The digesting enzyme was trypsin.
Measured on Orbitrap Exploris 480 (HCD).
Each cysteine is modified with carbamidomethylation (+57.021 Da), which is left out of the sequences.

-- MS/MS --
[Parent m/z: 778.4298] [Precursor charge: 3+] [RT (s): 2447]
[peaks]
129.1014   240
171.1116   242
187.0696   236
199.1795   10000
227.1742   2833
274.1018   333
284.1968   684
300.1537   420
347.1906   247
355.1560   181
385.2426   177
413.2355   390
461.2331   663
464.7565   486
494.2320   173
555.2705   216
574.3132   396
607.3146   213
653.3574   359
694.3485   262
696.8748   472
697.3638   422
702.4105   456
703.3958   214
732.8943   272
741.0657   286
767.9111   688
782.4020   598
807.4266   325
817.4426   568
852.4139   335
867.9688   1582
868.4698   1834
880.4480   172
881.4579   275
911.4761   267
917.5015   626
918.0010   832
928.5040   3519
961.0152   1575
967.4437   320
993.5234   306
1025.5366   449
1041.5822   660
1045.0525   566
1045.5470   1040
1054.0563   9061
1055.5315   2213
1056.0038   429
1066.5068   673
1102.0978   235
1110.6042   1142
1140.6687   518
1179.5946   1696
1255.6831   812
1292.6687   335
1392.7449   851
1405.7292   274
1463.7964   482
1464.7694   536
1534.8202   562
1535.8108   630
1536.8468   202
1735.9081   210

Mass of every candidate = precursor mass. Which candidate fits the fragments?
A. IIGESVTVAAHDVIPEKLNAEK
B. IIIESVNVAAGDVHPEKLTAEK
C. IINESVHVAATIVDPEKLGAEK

A fits best. Matching the b and y ions to the spectrum gives 26 for A, 4 for B and 4 for C.

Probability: 99%
Fragment annotation:
* 347.1906 = y3
* 461.2331 = y4
* 574.3132 = y5
* 702.4105 = y6
* 928.5040 = y8
* 464.7565 = y8 2+
* 1041.5822 = y9
* 1140.6687 = y10
* 1255.6831 = y11
* 1392.7449 = y12
* 696.8748 = y12 2+
* 1463.7964 = y13
* 1534.8202 = y14
* 767.9111 = y14 2+
* 817.4426 = y15 2+
* 867.9688 = y16 2+
* 917.5015 = y17 2+
* 961.0152 = y18 2+
* 1025.5366 = y19 2+
* 1054.0563 = y20 2+
* 1110.6042 = y21 2+
* 227.1742 = b2
* 284.1968 = b3
* 413.2355 = b4
* 1292.6687 = b13
* 703.3958 = b14 2+
* 129.1014 = y1-H2O
* 911.4761 = y8-NH3
* 1045.0525 = y20-H2O 2+
* 1045.5470 = y20-NH3 2+
* 1102.0978 = y21-NH3 2+
* 807.4266 = b16-H2O 2+
* 199.1795 = a2
* 385.2426 = a4
* 171.1116 = int. IG
* 187.0696 = int. GE
* 274.1018 = int. GES
* 300.1537 = int. IGE
* 653.3574 = int. PEKLNA
* 868.4698 = y16 2+ isotope
* 918.0010 = y17 2+ isotope
* 1535.8108 = y14 isotope